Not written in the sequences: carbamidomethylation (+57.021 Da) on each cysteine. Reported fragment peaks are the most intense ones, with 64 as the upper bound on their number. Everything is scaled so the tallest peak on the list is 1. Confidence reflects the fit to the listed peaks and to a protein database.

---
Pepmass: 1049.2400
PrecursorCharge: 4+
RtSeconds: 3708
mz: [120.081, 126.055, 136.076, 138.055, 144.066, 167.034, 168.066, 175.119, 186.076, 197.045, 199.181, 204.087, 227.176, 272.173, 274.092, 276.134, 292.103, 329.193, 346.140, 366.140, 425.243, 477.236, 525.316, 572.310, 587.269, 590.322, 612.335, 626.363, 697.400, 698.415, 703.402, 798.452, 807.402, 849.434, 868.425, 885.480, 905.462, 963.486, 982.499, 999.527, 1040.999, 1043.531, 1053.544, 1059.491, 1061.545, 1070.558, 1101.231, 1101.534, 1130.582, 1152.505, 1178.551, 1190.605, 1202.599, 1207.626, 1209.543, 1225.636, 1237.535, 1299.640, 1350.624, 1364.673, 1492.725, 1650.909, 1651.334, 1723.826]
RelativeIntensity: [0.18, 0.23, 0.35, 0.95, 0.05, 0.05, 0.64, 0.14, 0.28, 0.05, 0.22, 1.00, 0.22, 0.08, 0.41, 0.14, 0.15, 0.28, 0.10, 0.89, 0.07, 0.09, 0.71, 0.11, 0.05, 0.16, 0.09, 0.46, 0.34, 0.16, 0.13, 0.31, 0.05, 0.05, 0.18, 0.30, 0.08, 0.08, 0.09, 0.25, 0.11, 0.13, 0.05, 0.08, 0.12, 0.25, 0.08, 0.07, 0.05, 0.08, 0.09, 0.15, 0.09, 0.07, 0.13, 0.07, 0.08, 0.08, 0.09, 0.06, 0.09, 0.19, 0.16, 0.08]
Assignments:
* 175.119 = y(1)+
* 272.173 = y(2)+
* 329.193 = y(3)+
* 525.316 = y(5)+
* 626.363 = y(6)+
* 697.400 = y(7)+
* 798.452 = y(8)+
* 885.480 = y(9)+
* 999.527 = y(10)+
* 1070.558 = y(11)+
* 982.499 = y(10)-NH3+
* 1053.544 = y(11)-NH3+
* 477.236 = IFSE internal
* 120.081 = immonium F
* 136.076 = immonium Y
ID: KLIFSEISDGVEVSDVLSVCSDN(deam)SYDTYANSTATPVGPR - 0.55; KLIFSEISDGVEVSDVLSVCSDNSYDTYANSTATPVGPR at M+1 - 0.35
Deamidation and a 13C precursor both add about 1 Da.
From protein: Glycerophosphodiester phosphodiesterase domain-containing protein 5 (GDPD5, Q8WTR4)

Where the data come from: The sample is from Homo sapiens. Fragmentation type: HCD.